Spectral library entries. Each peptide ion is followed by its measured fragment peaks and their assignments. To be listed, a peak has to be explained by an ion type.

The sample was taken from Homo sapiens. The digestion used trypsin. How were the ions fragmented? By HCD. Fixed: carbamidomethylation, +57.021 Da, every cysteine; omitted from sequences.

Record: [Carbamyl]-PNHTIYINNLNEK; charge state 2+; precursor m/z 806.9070
129.102 100 y1-H2O
130.086 49 y1-NH3
136.075 59 imm Y
147.112 87 y1
228.133 29 int(IN)
239.113 17 int(HT)
244.090 14 int(NE)
258.144 33 y2-H2O
364.170 46 a3
390.196 66 y3
392.166 48 b3
475.204 18 b4-H2O
493.217 56 b4
495.251 38 y8-H2O++
503.276 16 y4
588.286 42 b5-H2O
606.296 30 b5
617.328 16 y5
670.849 35 y11-H2O++
679.857 27 y11++
731.370 61 y6
769.361 41 b6
797.893 42 parent-H2O++
798.386 61 parent-NH3++
844.442 15 y7
882.432 17 b7
1007.518 90 y8
1120.592 85 y9
1221.647 75 y10
Reliability: 99%

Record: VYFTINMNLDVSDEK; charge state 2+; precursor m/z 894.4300
120.081 31 imm F
129.102 5 y1-H2O
136.075 79 imm Y
221.126 9 int(FT-CO)
231.112 14 int(FT-H2O)
235.143 100 a2
249.121 9 int(FT)
258.143 11 y2-H2O
263.138 74 b2
276.153 14 y2
283.141 8 int(YF-CO)
311.137 8 int(YF)
391.179 8 y3
478.211 46 y4
493.243 30 b4-H2O
511.252 11 b4
577.281 37 y5
692.308 38 y6
1050.480 13 y9
1164.518 64 y10
1277.601 9 y11
1378.633 11 y12
Reliability: 99%

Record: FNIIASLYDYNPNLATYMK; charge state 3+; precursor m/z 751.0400
120.080 96 imm F
129.102 35 y1-H2O
130.086 15 y1-NH3
136.075 98 imm Y
147.112 39 y1
173.128 21 int(SL-CO)
201.123 13 int(SL)
212.101 19 int(NP)
228.135 12 int(NI)
234.123 8 a2
245.092 8 b2-NH3
251.101 14 int(YD-CO)
262.117 95 b2
278.153 8 y2
279.096 8 int(YD)
325.184 15 int(PNL)
341.216 9 int(NII)
375.200 37 b3
441.217 14 y3
469.239 8 y8++
542.260 21 y4
613.297 25 y5
726.382 24 y6
840.433 18 y7
937.477 100 y8
1051.520 8 y9
Reliability: 99%